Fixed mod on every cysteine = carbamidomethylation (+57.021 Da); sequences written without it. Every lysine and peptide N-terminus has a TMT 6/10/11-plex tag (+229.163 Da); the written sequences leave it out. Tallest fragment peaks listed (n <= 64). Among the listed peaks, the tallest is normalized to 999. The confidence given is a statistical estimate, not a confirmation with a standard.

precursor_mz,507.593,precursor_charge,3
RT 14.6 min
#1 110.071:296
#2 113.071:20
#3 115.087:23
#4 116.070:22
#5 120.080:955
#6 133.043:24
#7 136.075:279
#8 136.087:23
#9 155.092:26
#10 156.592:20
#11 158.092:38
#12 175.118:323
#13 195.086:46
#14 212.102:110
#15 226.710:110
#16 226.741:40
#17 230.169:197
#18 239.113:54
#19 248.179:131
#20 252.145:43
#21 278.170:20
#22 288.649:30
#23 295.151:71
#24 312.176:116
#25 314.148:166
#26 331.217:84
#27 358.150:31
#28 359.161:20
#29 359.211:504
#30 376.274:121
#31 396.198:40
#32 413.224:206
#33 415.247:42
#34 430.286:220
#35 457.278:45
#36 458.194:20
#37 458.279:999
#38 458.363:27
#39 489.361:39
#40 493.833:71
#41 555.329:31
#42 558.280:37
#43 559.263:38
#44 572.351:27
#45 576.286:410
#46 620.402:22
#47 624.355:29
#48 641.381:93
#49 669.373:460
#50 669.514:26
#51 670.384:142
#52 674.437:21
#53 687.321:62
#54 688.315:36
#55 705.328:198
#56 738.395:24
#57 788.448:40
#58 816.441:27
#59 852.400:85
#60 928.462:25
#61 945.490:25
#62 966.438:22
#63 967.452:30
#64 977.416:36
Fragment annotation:
110.071,H immonium
120.080,F immonium
136.075,Y immonium
156.592,y2^2+
158.092,y1-NH3
175.118,y1
212.102,internal-PN
230.169,intact tag
239.113,internal-TH
288.649,y4^2+
295.151,y2-NH3
312.176,y2
331.217,a1
359.211,b1
396.198,y3-NH3
413.224,y3
430.286,a2
458.279,b2
555.329,b3
558.280,y4-H2O
559.263,y4-NH3
576.286,y4
641.381,a4
669.373,b4
670.384,b4 isotope
687.321,y5-H2O
688.315,y5-H2O isotope
705.328,y5
788.448,a5
816.441,b5
852.400,y6
928.462,b6-NH3
945.490,b6
966.438,y7
Call: EVPNFEYTHR, probability 99%
Modifications: only the fixed ones | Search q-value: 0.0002 | Neutral mass: 1519.757 Da | Order not shown by the fragments: none

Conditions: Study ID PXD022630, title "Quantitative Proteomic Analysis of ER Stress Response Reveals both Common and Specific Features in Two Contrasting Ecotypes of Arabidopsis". Taxonomy: Arabidopsis thaliana. The study compares the proteome response to endoplasmic reticulum stress, induced by tunicamycin, in seedlings of two Arabidopsis ecotypes (Col and Ler) differing in stress sensitivity, with a bzip28 bzip60 double mutant in the Col background as a further control. Untreated and treated seedlings were analysed in three biological replicates using TMT isobaric labelling, so each run holds a mix of conditions. The digest was prepared with trypsin. Instrument used: Q Exactive. Fragmentation used: HCD.